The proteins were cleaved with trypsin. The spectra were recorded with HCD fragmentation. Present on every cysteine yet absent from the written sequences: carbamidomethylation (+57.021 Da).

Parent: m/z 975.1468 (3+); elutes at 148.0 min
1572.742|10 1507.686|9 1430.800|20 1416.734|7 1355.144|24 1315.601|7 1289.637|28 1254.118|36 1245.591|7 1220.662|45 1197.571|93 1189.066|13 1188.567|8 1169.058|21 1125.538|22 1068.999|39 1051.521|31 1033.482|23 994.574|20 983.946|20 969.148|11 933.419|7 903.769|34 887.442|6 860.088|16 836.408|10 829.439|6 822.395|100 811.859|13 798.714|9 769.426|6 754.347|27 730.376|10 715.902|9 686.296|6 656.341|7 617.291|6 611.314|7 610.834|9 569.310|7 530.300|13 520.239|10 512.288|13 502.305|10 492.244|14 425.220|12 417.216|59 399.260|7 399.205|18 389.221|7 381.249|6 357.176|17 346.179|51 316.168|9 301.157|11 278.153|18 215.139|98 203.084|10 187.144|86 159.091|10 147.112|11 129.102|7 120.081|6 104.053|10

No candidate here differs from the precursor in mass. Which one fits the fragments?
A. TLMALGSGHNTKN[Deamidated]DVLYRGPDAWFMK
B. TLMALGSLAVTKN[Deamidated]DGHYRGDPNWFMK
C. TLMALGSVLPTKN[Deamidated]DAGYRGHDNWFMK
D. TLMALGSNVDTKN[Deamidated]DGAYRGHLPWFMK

TLMALGSLAVTKN[Deamidated]DGHYRGDPNWFMK, option B. Ion matches (b and y): 13 for A, 24 for B, 13 for C and 13 for D.

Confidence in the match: 99%
Explained peaks: y1 at 147.112; y2 at 278.153; y3 at 425.220; y6 at 822.395; y12 at 1507.686; y12++ at 754.347; y13++ at 811.859; y15++ at 933.419; y16++ at 983.946; y17++ at 1033.482; y18++ at 1068.999; y19++ at 1125.538; y20++ at 1169.058; y21++ at 1197.571; y22++ at 1254.118; y23++ at 1289.637; y23+++ at 860.088; y24++ at 1355.144; y24+++ at 903.769; b2 at 215.139; b3 at 346.179; b4 at 417.216; b5 at 530.300; b14 at 1416.734; b17++ at 887.442; b20++ at 1051.521; y1-H2O at 129.102; y21-H2O++ at 1188.567; y22-NH3++ at 1245.591; b4-H2O at 399.205; b5-H2O at 512.288; b6-H2O at 569.310; b7-H2O at 656.341; b8-H2O at 769.426; a2 at 187.144; a4 at 389.221; a5 at 502.305; precursor-H2O+++ at 969.148; internal MA at 203.084; internal LMA at 316.168; imm. M at 104.053; imm. F at 120.081; imm. W at 159.091; y21-H2O++ iso1 at 1189.066